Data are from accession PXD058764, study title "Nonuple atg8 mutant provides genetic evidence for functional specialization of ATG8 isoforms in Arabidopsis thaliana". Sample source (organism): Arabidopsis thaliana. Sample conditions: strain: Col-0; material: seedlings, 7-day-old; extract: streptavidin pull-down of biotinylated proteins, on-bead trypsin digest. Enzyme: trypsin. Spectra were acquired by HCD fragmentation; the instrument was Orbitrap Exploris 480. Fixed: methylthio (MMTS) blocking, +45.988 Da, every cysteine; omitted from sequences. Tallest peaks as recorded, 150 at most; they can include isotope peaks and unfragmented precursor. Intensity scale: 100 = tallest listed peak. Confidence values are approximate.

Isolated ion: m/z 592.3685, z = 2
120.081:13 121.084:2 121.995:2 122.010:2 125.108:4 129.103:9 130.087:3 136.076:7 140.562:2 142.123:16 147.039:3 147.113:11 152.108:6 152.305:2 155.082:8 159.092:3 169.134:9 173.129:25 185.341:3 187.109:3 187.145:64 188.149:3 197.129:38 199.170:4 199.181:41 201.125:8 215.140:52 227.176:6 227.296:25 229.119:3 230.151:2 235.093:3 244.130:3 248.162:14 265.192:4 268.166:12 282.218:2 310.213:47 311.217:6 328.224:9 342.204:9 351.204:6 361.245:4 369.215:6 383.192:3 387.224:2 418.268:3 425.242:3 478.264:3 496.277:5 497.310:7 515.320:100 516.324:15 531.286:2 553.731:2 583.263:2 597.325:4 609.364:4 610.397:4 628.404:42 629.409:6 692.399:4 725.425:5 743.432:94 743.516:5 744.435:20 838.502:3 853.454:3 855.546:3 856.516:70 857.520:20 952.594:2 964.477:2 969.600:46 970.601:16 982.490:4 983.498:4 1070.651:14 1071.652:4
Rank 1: LTLIDLPGLTK
Certainty: very high, 99%
Precursor error: +0.1 ppm
Observed mass: 1182.722 Da
Specificity: one end was not made by the enzyme
Peak labels: 147.113 -> y1, 248.162 -> y2, 361.245 -> y3, 418.268 -> y4, 515.320 -> y5, 628.404 -> y6, 743.432 -> y7, 856.516 -> y8, 969.600 -> y9, 1070.651 -> y10, 215.140 -> b2, 328.224 -> b3, 129.103 -> y1-H2O, 130.087 -> y1-NH3, 230.151 -> y2-H2O, 497.310 -> y5-H2O, 610.397 -> y6-H2O, 725.425 -> y7-H2O, 838.502 -> y8-H2O, 197.129 -> b2-H2O, 310.213 -> b3-H2O, 187.145 -> a2, 155.082 -> internal PG, 199.181 -> internal LI-CO, 201.125 -> internal ID-CO, 227.176 -> internal LI, 229.119 -> internal ID, 268.166 -> internal LPG, 342.204 -> internal LID, 369.215 -> internal PGLT, 383.192 -> internal DLPG, 188.149 -> a2 isotope, 311.217 -> b3-H2O isotope, 516.324 -> y5 isotope, 629.409 -> y6 isotope, 744.435 -> y7 isotope, 857.520 -> y8 isotope, 970.601 -> y9 isotope, 1071.652 -> y10 isotope